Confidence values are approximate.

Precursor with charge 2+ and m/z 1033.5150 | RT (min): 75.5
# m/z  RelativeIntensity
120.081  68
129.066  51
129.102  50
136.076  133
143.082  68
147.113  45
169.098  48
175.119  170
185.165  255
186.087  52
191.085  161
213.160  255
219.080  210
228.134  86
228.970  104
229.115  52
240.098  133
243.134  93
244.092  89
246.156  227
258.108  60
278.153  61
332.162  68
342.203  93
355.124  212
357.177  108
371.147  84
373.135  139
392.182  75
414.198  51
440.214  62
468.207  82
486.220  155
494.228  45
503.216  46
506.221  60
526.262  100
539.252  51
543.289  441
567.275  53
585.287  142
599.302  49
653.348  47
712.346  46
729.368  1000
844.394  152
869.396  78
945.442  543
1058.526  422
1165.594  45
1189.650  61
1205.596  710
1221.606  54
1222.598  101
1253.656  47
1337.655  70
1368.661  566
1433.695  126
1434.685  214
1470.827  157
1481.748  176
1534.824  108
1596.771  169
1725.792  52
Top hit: VLEQDLYFITDWPAEAR
Certainty: 99%
Next best: -
Chemical formula: C96H140N22O29
Calculated monoisotopic mass: 2065.0157 Da
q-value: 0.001
Neutral mass: 2065.015 Da
Order taken from the database: V1-L2, P13-E15
Peak identities:
729.368: y6
1205.596: y10
1368.661: y11
945.442: y8
543.289: y5
1058.526: y9
185.165: a2
213.160: b2
246.156: y2
355.124: int. EQD-H2O
1481.748: y12
175.119: y1
1596.771: y13
486.220: int. LEQD
844.394: y7
585.287: b5
373.135: int. EQD
240.098: int. EQ-H2O
136.076: Imm-Y
357.177: int. QDL
526.262: y5-NH3
342.203: b3
243.134: int. LE
244.092: int. QD
392.182: int. DLY
1337.655: b11
120.081: Imm-F
258.108: int. EQ
567.275: b5-H2O
539.252: int. DLYF
169.098: int. PA
712.346: y6-NH3

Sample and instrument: Protease: trypsin. Precursors were fragmented using HCD; instrument: Orbitrap Exploris 480.